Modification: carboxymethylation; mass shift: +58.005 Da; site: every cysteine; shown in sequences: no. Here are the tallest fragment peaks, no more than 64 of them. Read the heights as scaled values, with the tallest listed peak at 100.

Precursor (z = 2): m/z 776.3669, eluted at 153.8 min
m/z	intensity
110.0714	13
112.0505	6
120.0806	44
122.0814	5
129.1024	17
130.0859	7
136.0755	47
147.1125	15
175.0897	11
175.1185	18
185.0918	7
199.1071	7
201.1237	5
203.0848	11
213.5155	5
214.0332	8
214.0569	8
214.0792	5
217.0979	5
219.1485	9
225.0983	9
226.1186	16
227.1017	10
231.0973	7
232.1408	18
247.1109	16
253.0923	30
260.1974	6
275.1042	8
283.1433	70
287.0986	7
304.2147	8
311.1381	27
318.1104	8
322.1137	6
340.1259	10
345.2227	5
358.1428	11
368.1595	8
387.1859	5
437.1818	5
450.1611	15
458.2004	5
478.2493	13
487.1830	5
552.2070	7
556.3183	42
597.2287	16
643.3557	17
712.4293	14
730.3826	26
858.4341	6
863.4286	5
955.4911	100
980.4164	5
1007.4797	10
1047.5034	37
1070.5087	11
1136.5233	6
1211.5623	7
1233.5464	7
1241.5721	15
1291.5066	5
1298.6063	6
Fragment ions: 175.1185 y_1 +R, 232.1408 y_2 +G, 345.2227 y_3 +L, 556.3183 y_5 +PN, 643.3557 y_6 +S, 730.3826 y_7 +S, 858.4341 y_8 +Q, 955.4911 y_9 +P, 478.2493 y_9^2, 1241.5721 y_12 +GND, 311.1381 b_2 +FY, 368.1595 b_3 +G, 597.2287 b_5 +ND, 283.1433 a_2, 185.0918 int SP, 226.1186 int PQ, 287.0986 int GND, 450.1611 int YGND, 120.0806 imm F, 136.0755 imm Y
Plausible peptides:
1) FYGNDPQSSPNLGR | 0.99
Mods: none
Theoretical neutral mass: 1550.7114 Da
Precursor mass error: +5.1 ppm
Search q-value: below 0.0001
Protein's organism: Callithrix jacchus
Order taken from the database: F1-Y2, N4-D5, P10-N11

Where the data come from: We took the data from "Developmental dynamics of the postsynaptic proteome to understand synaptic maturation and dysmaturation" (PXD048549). The study's record names Callithrix jacchus and Mus musculus. enzyme=trypsin. The measurements used Q Exactive HF-X as the mass spectrometer and HCD for fragmentation.